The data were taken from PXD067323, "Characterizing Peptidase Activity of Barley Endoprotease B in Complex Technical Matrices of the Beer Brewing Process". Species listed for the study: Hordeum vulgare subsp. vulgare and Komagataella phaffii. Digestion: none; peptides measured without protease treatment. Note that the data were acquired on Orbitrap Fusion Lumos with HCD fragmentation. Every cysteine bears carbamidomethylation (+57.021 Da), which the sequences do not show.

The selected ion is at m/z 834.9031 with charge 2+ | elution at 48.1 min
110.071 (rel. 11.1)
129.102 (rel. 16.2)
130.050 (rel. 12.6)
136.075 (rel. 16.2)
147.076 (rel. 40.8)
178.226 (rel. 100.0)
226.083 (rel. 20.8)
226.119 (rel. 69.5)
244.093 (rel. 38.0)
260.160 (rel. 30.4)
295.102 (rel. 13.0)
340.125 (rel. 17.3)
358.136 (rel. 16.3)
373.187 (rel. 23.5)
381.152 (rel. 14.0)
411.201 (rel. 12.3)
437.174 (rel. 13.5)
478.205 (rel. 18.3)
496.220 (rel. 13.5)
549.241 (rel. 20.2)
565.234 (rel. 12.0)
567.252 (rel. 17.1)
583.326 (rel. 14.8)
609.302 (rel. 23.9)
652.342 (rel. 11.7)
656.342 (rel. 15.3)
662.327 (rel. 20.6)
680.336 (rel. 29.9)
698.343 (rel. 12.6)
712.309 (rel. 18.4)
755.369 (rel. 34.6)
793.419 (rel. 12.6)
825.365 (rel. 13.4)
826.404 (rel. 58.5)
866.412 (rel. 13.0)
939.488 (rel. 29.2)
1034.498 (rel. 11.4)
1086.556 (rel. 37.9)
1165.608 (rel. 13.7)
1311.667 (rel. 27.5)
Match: ENNPQFLAGDHSVLQ (firm, 99%)
Mods: none
Calculated mass: 1667.7903 Da
Backbone bonds with an ion: 9 of 14
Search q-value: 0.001
Explained peaks: 110.07 -> immonium H, 130.05 -> y1-NH3, 147.08 -> y1, 226.08 -> b2-H2O, 226.12 -> internal PQ, 244.09 -> b2, 260.16 -> y2, 340.13 -> b3-H2O, 358.14 -> b3, 373.19 -> internal PQF, 381.15 -> internal AGDH, 437.17 -> b4-H2O, 565.23 -> b5-H2O, 656.34 -> y12(2+), 680.34 -> y6-H2O, 698.34 -> y6, 712.31 -> b6-H2O, 755.37 -> y7, 826.40 -> y8, 939.49 -> y9, 1086.56 -> y10, 1311.67 -> y12